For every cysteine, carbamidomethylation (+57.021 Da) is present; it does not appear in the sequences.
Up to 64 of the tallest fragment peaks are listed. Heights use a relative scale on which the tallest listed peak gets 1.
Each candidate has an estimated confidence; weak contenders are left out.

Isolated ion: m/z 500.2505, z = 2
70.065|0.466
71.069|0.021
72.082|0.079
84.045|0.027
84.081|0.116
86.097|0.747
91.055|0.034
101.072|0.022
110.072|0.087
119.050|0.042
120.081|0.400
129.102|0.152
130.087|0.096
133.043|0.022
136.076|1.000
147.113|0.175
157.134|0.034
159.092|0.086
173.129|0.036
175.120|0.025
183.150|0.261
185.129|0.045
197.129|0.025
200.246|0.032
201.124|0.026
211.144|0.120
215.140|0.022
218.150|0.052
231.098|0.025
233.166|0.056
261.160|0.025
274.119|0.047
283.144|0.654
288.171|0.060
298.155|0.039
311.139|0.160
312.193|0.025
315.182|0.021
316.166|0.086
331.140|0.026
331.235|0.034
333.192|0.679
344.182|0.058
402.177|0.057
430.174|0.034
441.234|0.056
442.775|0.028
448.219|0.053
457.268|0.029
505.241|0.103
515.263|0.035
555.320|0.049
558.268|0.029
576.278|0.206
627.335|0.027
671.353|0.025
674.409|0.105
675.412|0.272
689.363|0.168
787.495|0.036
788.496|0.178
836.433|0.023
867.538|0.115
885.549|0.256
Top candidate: YFIAGN[Deamidated]WK
Estimated probability: 99%
Theoretical neutral mass: 998.4862 Da; Error: +0.3 ppm; Backbone bonds with an ion: 7 of 7; Precursor neutral mass: 998.486 Da; Order taken from the database: none
Ion assignments:
y1: 147.113
y2: 333.192
y3: 448.219
y4: 505.241
y5: 576.278
y6: 689.363
y7: 836.433
b2: 311.139
y1-18: 129.102
y1-17: 130.087
y2-18: 315.182
y2-17: 316.166
a2: 283.144
IA-28 internal: 157.134
IA internal: 185.129
FI-28 internal: 233.166
FI internal: 261.160
AGN[Deamidated]W internal: 430.174
imm K-17: 84.081
imm L/I: 86.097
imm F: 120.081
imm Y: 136.076
imm W: 159.092

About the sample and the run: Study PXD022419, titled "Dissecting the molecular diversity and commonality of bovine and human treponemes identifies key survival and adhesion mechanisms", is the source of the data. The sample: organism: Treponema phagedenis; material: cell pellet. The protease here was trypsin. Instrument = Q Exactive.